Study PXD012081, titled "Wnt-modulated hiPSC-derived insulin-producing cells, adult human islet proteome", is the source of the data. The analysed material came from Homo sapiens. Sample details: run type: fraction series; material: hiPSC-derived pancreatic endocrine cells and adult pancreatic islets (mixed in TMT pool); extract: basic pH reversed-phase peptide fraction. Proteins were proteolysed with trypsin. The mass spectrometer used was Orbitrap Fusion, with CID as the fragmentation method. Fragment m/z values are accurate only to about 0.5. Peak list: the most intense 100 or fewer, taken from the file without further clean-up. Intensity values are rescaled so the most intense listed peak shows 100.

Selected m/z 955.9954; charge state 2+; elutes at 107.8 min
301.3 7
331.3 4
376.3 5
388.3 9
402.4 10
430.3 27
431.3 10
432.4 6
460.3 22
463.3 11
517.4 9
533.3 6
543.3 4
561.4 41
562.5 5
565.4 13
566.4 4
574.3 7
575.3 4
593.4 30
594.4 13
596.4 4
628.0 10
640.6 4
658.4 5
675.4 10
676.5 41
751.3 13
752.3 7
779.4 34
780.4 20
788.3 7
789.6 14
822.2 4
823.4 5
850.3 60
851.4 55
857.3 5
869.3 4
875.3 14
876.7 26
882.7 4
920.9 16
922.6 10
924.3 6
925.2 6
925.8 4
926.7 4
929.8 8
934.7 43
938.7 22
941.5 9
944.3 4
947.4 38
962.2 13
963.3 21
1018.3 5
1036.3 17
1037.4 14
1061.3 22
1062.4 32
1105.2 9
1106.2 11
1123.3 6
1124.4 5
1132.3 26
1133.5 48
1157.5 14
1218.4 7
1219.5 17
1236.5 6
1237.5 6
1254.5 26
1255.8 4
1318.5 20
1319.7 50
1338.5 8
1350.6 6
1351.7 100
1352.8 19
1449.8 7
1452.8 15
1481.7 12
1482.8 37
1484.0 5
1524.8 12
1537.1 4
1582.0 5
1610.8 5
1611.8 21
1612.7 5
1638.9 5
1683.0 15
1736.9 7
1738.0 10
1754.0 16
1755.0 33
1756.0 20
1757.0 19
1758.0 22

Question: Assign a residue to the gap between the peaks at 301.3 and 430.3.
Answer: It works out to 129.0, which fits glutamate (E) (residue mass 129.0).

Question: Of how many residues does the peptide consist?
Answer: Number of residues: 15.

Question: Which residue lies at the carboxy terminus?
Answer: It is arginine (R).

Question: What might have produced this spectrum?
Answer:
- (+229.16)-AEYWAVSSLTGENVR, probability 0.99

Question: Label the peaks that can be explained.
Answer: 850.3 (b5) | 1319.7 (b10-H2O) | 947.4 (parent-H2O++) | 779.4 (b4) | 593.4 (b3) | 430.3 (b2) | 1132.3 (y11) | 1061.3 (y10) | 1318.5 (y12) | 780.4 (b4 13C) | 1036.3 (b7) | 875.3 (y8) | 1037.4 (b7 13C) | 751.3 (a4) | 594.4 (b3 13C) | 565.4 (a3) | 962.2 (y9) | 1481.7 (y13) | 675.4 (y6) | 402.4 (a2) | 431.3 (b2 13C) | 517.4 (y4) | 388.3 (y3) | 574.3 (y5) | 788.3 (y7) | 301.3 (b1) | 1736.9 (b14) | 1123.3 (b8) | 1236.5 (b9) | 1237.5 (b9 13C) | 857.3 (y8-H2O) | 1124.4 (b8 13C) | 1610.8 (y14) | 1018.3 (b7-H2O) | 822.2 (a5) | 944.3 (y9-H2O)